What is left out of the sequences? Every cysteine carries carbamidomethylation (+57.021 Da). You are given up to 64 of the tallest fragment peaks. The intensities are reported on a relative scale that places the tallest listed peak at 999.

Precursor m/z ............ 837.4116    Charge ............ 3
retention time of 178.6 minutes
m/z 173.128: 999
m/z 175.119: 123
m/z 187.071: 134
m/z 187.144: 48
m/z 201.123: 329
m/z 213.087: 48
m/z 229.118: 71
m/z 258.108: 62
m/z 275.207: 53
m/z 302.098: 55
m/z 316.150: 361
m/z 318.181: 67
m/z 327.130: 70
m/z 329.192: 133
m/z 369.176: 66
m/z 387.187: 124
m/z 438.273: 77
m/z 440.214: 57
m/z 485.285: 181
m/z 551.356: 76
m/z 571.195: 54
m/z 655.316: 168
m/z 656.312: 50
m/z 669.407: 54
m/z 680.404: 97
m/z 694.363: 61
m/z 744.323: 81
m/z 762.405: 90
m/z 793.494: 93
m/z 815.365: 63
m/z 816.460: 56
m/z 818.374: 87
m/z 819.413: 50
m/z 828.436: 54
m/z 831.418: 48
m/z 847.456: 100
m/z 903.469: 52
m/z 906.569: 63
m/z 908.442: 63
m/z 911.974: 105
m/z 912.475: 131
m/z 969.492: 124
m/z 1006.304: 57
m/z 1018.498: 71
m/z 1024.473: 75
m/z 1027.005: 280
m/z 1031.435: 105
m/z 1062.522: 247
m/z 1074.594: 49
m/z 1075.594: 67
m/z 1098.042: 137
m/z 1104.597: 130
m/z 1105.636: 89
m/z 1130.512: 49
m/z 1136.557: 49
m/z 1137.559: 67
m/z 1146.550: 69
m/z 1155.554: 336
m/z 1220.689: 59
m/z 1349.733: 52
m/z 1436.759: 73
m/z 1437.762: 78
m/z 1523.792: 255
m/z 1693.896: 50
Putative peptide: SIDAAN[+0.9840]DEGISSEDQALLELYKK
Reliability: 0.99
PTMs: deamidation on N6 | Mass error: +2.3 ppm | Explained intensity: 69% | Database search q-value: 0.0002
Fragment ions:
a2 173.128
b3 316.150
y21++ 1155.554
b2 201.123
y18++ 1027.005
y13 1523.792
y19++ 1062.522
y20++ 1098.042
internal DA 187.071
y16++ M+1 912.475
y17++ 969.492
b4 387.187
y16++ 911.974
y15++ 847.456
y5 680.404
y6 793.494
y13++ 762.405
y12 M+1 1437.762
y3 438.273
y4 551.356
y12 1436.759
internal ID 229.118
y18-NH3++ 1018.498
y21-H2O++ 1146.550
b4-H2O 369.176
y7 906.569
internal DAA 258.108
y10 1220.689
b5-H2O 440.214
internal AN[+0.9840]D 302.098
y2 275.207
y16-NH3++ 903.469
y11 1349.733
y15 1693.896
precursor-H2O+++ 831.418

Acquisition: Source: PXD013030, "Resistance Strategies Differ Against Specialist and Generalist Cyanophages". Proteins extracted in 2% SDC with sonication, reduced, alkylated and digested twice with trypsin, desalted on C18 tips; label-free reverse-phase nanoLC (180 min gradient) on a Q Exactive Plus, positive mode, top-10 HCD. Recorded for this sample: organism: Synechococcus; treatment: cyanophage infection. Proteolysis was carried out with trypsin. Ion dissociation was performed by HCD.